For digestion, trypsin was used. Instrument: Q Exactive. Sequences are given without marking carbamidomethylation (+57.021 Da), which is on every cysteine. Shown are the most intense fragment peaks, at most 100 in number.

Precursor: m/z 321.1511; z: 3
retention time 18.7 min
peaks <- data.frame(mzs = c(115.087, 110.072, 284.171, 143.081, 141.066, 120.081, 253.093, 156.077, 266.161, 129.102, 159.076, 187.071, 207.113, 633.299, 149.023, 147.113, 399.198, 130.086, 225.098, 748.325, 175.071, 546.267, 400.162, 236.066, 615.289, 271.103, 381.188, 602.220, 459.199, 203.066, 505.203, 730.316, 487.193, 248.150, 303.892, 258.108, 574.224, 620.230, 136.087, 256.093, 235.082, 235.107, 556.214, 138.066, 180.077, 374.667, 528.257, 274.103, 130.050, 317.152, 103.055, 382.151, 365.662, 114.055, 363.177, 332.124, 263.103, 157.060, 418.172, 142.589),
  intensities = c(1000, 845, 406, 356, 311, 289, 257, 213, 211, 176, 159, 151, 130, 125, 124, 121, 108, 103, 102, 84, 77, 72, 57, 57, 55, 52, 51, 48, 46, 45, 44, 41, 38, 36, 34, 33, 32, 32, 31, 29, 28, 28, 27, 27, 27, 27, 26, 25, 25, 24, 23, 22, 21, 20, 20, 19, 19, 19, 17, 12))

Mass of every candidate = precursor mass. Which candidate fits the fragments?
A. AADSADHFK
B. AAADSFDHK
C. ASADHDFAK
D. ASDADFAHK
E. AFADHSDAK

Option B.

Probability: 99%
Fragment matches:
Imm-H 110.072
a2 115.087
Imm-F 120.081
y1-H2O 129.102
y1-NH3 130.086
y2^2+ 142.589
b2 143.081
y1 147.113
internal-AD-CO 159.076
internal-DS-CO 175.071
internal-AD 187.071
internal-DS 203.066
internal-SF-CO 207.113
internal-DH-CO 225.098
internal-SF 235.107
internal-DH 253.093
internal-ADS-H2O 256.093
internal-AAD 258.108
internal-FD 263.103
y2-H2O 266.161
internal-ADS 274.103
y2 284.171
y5^2+ 317.152
y6-H2O^2+ 365.662
y6^2+ 374.667
y3-H2O 381.188
y3 399.198
internal-FDH 400.162
internal-SFDH 487.193
y4-H2O 528.257
y4 546.267
y5-H2O 615.289
y5 633.299
y6-H2O 730.316
y6 748.325